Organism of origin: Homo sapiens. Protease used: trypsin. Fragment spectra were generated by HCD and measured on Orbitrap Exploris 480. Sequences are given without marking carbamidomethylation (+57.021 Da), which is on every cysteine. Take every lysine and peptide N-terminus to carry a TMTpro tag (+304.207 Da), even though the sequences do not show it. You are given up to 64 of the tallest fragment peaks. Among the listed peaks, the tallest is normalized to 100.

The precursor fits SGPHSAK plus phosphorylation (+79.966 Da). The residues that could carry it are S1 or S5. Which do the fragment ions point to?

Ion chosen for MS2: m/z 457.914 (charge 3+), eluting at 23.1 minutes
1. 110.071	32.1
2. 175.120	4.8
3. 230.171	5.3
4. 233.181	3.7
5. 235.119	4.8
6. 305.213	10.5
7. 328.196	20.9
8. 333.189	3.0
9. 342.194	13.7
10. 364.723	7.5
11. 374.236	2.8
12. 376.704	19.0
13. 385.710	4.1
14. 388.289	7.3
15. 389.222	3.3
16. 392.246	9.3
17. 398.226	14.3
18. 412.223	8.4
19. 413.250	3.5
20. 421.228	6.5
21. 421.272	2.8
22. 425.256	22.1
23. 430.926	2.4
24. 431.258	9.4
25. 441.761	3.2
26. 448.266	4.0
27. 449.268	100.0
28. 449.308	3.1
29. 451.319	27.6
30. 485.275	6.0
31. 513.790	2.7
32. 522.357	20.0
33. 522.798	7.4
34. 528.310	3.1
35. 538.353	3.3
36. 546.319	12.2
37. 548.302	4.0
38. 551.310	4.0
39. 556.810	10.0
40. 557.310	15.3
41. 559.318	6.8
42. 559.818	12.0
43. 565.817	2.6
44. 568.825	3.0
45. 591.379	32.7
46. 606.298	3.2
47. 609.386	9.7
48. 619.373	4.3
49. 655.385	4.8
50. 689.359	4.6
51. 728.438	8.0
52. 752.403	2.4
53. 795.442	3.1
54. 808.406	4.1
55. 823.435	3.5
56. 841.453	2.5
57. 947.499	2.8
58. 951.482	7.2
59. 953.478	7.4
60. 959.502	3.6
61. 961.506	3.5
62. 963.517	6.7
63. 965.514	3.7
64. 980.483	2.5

When tested against b4²⁺ at 342.194, b2 at 449.268 and b3 at 546.319, the placement at S5 holds and the placement at S1 does not. The modification is located at S5, i.e. SGPHS[Phospho]AK.

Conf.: 99%
Fragment assignments: 449.268 b2 | 591.379 y3-H3PO4 | 110.071 H immonium | 451.319 y1 | 425.256 parent-H3PO4³⁺ | 522.357 y2 | 376.704 b5-H3PO4²⁺ | 342.194 b4²⁺ | 546.319 b3 | 305.213 tag ion | 431.258 b2-H2O | 392.246 b1 | 412.223 b6-H3PO4²⁺ | 728.438 y4-H3PO4 | 364.723 y4-H3PO4²⁺ | 235.119 internal PH | 689.359 y3 | 808.406 y4-H2O | 823.435 b6-H3PO4 | 413.250 y5-H3PO4²⁺ | 441.761 y6-H3PO4²⁺ | 528.310 b3-H2O | 333.189 b4-H2O²⁺ | 421.272 a2 | 980.483 y6 | 752.403 b5-H3PO4